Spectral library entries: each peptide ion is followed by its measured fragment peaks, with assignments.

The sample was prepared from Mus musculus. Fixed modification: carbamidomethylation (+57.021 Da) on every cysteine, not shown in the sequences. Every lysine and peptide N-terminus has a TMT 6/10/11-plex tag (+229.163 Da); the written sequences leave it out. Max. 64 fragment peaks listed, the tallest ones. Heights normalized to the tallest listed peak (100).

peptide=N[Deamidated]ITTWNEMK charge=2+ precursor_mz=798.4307
110.0718,4
120.0812,5
155.1264,2
156.1235,2
159.0921,7 = immonium W
173.1502,11
186.1534,14
222.1577,3
229.1672,3
230.1708,80 = tag ion
244.0934,4 = int NE
247.1973,3
248.1814,5
249.1236,3
273.2131,20
288.1351,3 = int TW
301.1303,2 = int WN
313.2443,2
344.1950,4
345.1978,100 = b1
352.2014,2
353.1982,3
376.2765,36 = y1
430.1734,3 = int WNE
430.2872,26 = a2
458.2821,29 = b2
507.3172,26 = y2
515.3039,8
515.3400,3
531.3352,7 = a3
541.3195,7 = b3-H2O
559.3302,30 = b3
588.3578,2
596.2835,3
598.3416,4
616.3521,9
618.3500,6 = y3-H2O
624.3572,3
632.3838,9 = a4
636.3603,13 = y3
642.3676,15 = b4-H2O
660.3781,27 = b4
733.3765,4 = y4-NH3
750.4038,21 = y4
761.3711,2
782.3657,2
802.4296,2
818.4632,11 = a5
828.4472,5 = b5-H2O
846.4580,8 = b5
916.4748,3
932.5082,3 = a6
936.4843,14 = y5
960.5009,13 = b6
1037.5305,8 = y6
1061.5509,4 = a7
1089.5446,11 = b7
1138.5796,8 = y7
1220.5856,3 = b8
1251.6632,4 = y8
1366.6891,2
1423.7177,4
1440.7379,8
1441.7367,13
Confidence: very high